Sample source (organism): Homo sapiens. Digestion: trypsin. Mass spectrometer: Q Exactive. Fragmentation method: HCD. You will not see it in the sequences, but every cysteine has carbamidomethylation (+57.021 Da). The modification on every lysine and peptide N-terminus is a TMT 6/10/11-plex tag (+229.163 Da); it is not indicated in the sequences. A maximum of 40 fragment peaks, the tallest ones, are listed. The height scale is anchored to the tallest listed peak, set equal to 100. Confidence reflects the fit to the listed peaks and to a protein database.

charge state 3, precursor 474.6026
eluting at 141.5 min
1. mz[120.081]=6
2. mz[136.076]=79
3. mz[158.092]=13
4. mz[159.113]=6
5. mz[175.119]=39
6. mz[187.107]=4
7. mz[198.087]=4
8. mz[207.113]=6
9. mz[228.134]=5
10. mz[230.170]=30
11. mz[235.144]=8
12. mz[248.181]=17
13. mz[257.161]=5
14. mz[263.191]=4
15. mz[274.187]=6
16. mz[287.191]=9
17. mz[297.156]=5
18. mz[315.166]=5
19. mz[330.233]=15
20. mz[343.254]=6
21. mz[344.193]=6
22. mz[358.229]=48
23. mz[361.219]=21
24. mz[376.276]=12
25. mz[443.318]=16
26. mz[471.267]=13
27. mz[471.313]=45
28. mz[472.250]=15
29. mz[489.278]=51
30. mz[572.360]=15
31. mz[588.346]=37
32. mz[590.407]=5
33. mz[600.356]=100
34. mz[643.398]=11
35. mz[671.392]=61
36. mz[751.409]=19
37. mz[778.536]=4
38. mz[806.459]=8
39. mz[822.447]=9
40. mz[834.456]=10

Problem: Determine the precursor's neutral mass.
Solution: Result 1420.786 Da; calc: (m/z − 1.00728) × 3.

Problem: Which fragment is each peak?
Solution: 136.08 (Imm-Y); 158.09 (y1-NH3); 159.11 (internal SV-CO); 175.12 (y1); 187.11 (internal SV); 228.13 (internal VQ); 230.17 (intact tag); 257.16 (y2-NH3); 274.19 (y2); 287.19 (b1); 297.16 (internal VQS-H2O); 315.17 (internal VQS); 330.23 (a2); 344.19 (y3-NH3); 358.23 (b2); 361.22 (y3); 443.32 (a3); 471.27 (y4-H2O); 471.31 (b3); 472.25 (y4-NH3); 489.28 (y4); 572.36 (a4); 588.35 (y5); 600.36 (b4); 643.40 (a5); 671.39 (b5); 751.41 (y6); 806.46 (a6); 822.45 (y7); 834.46 (b6)

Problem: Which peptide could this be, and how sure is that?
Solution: GALEAYVQSVR (0.99)

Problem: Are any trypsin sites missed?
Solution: None were missed.